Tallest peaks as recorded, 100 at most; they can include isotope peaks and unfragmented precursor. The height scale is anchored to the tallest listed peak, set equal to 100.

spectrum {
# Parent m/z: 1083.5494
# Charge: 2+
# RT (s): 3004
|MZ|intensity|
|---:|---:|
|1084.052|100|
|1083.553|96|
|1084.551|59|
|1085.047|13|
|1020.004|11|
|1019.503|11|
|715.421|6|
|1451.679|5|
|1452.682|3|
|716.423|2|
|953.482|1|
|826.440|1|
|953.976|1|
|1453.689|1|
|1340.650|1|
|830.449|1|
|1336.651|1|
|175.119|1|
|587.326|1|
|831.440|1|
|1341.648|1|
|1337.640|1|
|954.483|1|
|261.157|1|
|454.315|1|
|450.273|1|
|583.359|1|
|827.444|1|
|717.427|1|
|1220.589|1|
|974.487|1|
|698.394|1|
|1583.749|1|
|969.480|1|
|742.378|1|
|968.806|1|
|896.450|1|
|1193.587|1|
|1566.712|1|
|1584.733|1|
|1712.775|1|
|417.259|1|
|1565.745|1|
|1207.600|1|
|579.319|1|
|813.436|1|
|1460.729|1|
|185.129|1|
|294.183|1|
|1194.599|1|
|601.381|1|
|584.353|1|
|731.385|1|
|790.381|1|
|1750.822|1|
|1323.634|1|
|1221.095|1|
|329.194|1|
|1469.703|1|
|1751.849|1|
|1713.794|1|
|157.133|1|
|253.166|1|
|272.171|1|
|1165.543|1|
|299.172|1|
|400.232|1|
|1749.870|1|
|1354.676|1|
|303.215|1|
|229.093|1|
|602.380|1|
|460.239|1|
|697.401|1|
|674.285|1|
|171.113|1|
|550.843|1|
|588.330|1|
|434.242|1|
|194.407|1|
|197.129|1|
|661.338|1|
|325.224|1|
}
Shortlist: {"AIIRENEFSFEDNAIRGGK": "very high, 99%"}
Mods: none
Formula: C94H148N28O31
Calculated monoisotopic mass: 2165.0865 Da
Precursor error: -1.1 ppm
Matched intensity: 90%
Bond coverage: 12 of 18
Source protein: Chromodomain-helicase-DNA-binding protein 4 (Chd4, Q6PDQ2)
Protein's organism: Mus musculus
Neutral mass: 2165.084 Da
Identified fragments: prec²⁺ isotope = 1084.05 | prec²⁺ = 1083.55 | prec²⁺ 2nd isotope = 1084.55 | prec²⁺ 3rd isotope = 1085.05 | y7 = 715.42 | b12 = 1451.68 | b12 isotope = 1452.68 | y7 isotope = 716.42 | b16²⁺ = 953.48 | b7 = 826.44 | b16²⁺ isotope = 953.98 | b12 2nd isotope = 1453.69 | y12 = 1340.65 | y8 = 830.45 | b11 = 1336.65 | y12 isotope = 1341.65 | b16²⁺ 2nd isotope = 954.48 | y3 = 261.16 | b4 = 454.32 | b5 = 583.36 | b7 isotope = 827.44 | y7 2nd isotope = 717.43 | y7-NH3 = 698.39 | y14 = 1583.75 | y11 = 1193.59 | y14-NH3 = 1566.71 | y15 = 1712.78 | y4 = 417.26 | b13 = 1565.75 | b10 = 1207.60 | y8-NH3 = 813.44 | b2 = 185.13 | y11 isotope = 1194.60 | y6 = 601.38 | y6-NH3 = 584.35 | y12-NH3 = 1323.63 | y13 = 1469.70 | a2 = 157.13 | int NAI = 299.17 | y4-NH3 = 400.23 | b15 = 1749.87 | y6 isotope = 602.38 | b6 = 697.40

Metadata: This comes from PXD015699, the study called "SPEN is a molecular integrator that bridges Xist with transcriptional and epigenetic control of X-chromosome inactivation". Derived from Mus musculus. Sample conditions: material: nuclear extract; extract: GFP-trap immunoprecipitate. The protein sample was treated with trypsin for digestion. Peptides were fragmented with HCD and the spectra were recorded on Q Exactive HF-X.